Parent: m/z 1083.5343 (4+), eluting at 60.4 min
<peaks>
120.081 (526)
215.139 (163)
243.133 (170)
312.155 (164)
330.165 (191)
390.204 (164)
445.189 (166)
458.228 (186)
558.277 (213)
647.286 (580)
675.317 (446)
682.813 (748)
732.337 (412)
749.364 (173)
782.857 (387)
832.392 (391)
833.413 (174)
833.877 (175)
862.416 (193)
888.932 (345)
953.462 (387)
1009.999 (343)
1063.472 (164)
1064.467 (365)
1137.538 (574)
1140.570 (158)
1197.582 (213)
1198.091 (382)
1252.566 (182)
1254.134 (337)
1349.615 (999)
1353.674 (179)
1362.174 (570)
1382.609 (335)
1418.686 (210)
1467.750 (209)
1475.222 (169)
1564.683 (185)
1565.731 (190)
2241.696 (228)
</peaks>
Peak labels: y3 = 390.204, y7 = 862.416, y10 = 1137.538, y11 = 1252.566, y12 = 1349.615, y12^2 = 675.317, y13^2 = 732.337, y14 = 1564.683, y14^2 = 782.857, y15^2 = 832.392, y16^2 = 888.932, y17^2 = 953.462, y18^2 = 1009.999, y21^2 = 1197.582, y22^2 = 1254.134, y24^2 = 1362.174, y25^2 = 1418.686, b2 = 215.139, b4 = 458.228, b10 = 1063.472, b13 = 1382.609, y24-NH3^2 = 1353.674, int(LE) = 243.133, int(LDT-H2O) = 312.155, int(LDT) = 330.165, int(DTLD) = 445.189, F immonium = 120.081, y21^2 13C = 1198.091
Likeliest peptide: ITQDYGQDAAFTAILDTLDIFLEIVTNPDGFAFTHSTNR (confidence 0.98)
PTMs: none; Molecular formula: C195H292N48O64; Theoretical neutral mass: 4330.1070 Da; Precursor error: +0.3 ppm; Organism: Homo sapiens; Measured neutral mass: 4330.108 Da; Order not shown by the fragments: I1-T2, Q3-D4, Y5-A10, F11-A13, D16-T17, D19-F21, G30-A32, F33-S36, T37-R39

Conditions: The sample material stems from Homo sapiens. Digested with trypsin. Precursor fragmentation: HCD.